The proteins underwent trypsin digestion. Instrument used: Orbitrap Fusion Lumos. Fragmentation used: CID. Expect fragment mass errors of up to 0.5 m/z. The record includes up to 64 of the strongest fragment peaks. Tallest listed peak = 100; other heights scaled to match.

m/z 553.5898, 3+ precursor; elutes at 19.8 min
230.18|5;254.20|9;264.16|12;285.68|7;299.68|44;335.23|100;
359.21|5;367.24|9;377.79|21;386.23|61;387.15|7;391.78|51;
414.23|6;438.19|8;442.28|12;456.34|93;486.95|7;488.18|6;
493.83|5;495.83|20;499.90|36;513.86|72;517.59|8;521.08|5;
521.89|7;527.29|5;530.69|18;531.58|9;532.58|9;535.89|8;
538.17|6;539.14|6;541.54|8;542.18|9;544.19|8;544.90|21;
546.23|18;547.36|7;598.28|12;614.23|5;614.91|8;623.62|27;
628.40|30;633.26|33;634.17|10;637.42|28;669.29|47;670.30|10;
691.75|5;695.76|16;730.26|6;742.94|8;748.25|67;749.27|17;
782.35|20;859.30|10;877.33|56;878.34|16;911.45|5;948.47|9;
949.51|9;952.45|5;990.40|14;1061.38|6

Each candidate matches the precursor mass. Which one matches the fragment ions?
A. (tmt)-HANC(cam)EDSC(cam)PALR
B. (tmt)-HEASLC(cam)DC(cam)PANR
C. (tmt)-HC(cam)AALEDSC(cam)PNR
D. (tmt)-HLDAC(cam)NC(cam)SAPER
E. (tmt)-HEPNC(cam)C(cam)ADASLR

Option C: (tmt)-HC(cam)AALEDSC(cam)PNR. Ion matches (b and y): 6 for A, 4 for B, 23 for C, 3 for D and 5 for E.

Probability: 99%
Interpreted peaks:
| m/z | ion |
|---|---|
| 386.23 | y3 |
| 546.23 | y4 |
| 633.26 | y5 |
| 748.25 | y6 |
| 877.33 | y7 |
| 990.40 | y8 |
| 495.83 | y8²⁺ |
| 1061.38 | y9 |
| 367.24 | b1 |
| 527.29 | b2 |
| 264.16 | b2²⁺ |
| 598.28 | b3 |
| 299.68 | b3²⁺ |
| 669.29 | b4 |
| 335.23 | b4²⁺ |
| 782.35 | b5 |
| 391.78 | b5²⁺ |
| 911.45 | b6 |
| 456.34 | b6²⁺ |
| 513.86 | b7²⁺ |
| 637.42 | b9²⁺ |
| 742.94 | b11²⁺ |
| 730.26 | y6-H2O |
| 859.30 | y7-H2O |
| 628.40 | b9-H2O²⁺ |
| 387.15 | y3 13C |
| 547.36 | y4 13C |
| 634.17 | y5 13C |
| 670.30 | b4 13C |
| 749.27 | y6 13C |
| 878.34 | y7 13C |